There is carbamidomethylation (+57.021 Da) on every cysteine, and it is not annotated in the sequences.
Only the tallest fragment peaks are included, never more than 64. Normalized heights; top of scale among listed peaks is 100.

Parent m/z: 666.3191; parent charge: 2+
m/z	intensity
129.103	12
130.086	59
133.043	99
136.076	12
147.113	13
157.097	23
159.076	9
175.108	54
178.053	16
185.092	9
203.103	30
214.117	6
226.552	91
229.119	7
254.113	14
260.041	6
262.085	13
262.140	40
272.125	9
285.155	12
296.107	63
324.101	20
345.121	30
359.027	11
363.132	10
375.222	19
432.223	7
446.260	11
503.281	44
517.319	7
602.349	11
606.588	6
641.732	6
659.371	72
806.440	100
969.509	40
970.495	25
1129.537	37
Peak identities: y1-H2O 129.103, y1-NH3 130.086, immonium C(cam) 133.043, immonium Y 136.076, y1 147.113, internal GV 157.097, a2 175.108, b2-H2O 185.092, b2 203.103, internal GVG 214.117, internal ID 229.119, internal TC 262.085, y2 262.140, internal GVGA 285.155, internal CY-CO 296.107, internal CY 324.101, b3-H2O 345.121, b3 363.132, y3 375.222, y4 446.260, y5 503.281, y6 602.349, y7 659.371, y8 806.440, y9 969.509, y10 1129.537
First choice: TTCYFGVGAIDK
Est. probability: 99%
Chemical formula: C59H90N14O19S
Error: +0.7 ppm
Cleavages seen: 10 of 11
Order not shown by the fragments: none

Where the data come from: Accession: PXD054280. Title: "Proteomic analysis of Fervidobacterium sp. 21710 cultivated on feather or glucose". Sample conditions: organism: Fervidobacterium sp; strain: DSM 21710; genome: CP126500. The peptides result from digestion with trypsin. Instrument for these spectra: Orbitrap Exploris 480.